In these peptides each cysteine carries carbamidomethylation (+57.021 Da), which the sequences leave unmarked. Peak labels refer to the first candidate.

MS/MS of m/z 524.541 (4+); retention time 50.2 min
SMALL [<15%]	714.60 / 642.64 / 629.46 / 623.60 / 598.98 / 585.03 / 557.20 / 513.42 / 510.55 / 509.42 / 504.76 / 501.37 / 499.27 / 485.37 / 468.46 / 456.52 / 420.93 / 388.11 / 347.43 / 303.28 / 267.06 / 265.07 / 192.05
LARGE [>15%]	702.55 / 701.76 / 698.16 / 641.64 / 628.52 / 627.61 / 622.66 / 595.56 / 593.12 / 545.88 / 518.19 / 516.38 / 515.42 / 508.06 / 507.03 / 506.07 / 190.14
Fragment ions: 303.28: y2 | 347.43: b6^2 | 420.93: b7^2 | 456.52: b8^2 | 468.46: y12^3 | 515.42: y4 | 585.03: b11^2 | 593.12: y10^2 | 627.61: y16^3 | 628.52: y11^2 | 641.64: b12^2 | 698.16: b13^2
Proposed sequence: TNHKIVFAADALLWPDKR
Est. probability: 99%
Could also be: n/a
Modifications: none
Elemental formula: C97H151N27O25
Theoretical neutral mass: 2094.1374 Da
Share of listed intensity explained: 26%
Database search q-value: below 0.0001
Protein: Procollagen-lysine,2-oxoglutarate 5-dioxygenase 2 (Plod2, Q811A3)

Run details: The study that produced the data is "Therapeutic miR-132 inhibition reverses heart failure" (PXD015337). The sample analysed here came from Rattus norvegicus. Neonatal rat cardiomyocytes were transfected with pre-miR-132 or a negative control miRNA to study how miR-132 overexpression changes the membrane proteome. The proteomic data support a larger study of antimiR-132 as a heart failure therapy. Recorded for this sample: material: neonatal rat cardiomyocytes, membrane protein fraction. Proteolytic enzyme: trypsin. The data come from Orbitrap Fusion Lumos. Fragments were measured at unit resolution, so match them within 0.5 m/z.